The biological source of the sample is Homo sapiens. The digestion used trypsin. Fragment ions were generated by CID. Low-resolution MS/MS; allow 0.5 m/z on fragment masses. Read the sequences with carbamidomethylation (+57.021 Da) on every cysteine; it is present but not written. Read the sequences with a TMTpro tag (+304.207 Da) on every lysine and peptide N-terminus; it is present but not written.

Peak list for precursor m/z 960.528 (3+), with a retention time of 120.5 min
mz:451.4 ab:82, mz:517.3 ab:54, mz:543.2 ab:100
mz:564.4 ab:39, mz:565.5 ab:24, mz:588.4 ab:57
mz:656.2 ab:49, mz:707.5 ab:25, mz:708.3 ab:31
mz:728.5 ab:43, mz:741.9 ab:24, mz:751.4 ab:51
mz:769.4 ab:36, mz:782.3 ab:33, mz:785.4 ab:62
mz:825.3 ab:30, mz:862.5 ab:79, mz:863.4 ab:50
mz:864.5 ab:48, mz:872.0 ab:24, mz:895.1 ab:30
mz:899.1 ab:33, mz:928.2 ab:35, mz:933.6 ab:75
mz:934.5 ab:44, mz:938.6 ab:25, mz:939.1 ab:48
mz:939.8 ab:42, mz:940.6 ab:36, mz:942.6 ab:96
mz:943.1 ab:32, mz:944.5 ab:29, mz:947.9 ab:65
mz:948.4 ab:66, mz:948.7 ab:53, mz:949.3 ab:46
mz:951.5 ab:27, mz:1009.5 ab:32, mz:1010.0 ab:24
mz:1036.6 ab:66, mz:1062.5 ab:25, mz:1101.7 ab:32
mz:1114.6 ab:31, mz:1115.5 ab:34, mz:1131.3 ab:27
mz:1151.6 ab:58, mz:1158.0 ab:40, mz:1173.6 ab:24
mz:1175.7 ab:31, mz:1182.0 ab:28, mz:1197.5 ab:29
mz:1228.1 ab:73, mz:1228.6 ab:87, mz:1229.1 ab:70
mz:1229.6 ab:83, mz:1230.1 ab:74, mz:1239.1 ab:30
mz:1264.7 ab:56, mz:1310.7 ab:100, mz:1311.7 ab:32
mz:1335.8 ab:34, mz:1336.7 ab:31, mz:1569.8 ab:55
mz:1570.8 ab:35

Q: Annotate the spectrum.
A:
* 862.5 = y8
* 933.6 = y9 +A
* 1062.5 = y10 +E
* 1175.7 = y11 +L
* 1335.8 = y12 +C
* 1569.8 = y14 +PH
* 785.4 = y14^2
* 1182.0 = y22^2
* 517.3 = b2 +VL
* 728.5 = b4 +PN
* 1197.5 = b9
* 1310.7 = b10 +L
* 1009.5 = b16^2
* 1114.6 = b18^2 +PL
* 1173.6 = y22-17^2 or y22-18^2
* 1239.1 = y23^2 or b21-18^2
* 863.4 = y8 13C
* 934.5 = y9 13C
* 1311.7 = b10 13C
* 1336.7 = y12 13C
* 1570.8 = y14 13C

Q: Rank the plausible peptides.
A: VLPNPEGEGLPHCLEAPLPAVLPR
Confidence in the match: firm
Other contenders: none found

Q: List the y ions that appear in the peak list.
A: y8, y9, y10, y11, y12, y14 and y22.

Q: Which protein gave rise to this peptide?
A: Nucleic acid dioxygenase ALKBH1 (ALKBH1, Q13686), residues 292 to 315.

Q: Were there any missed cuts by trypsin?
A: None were missed.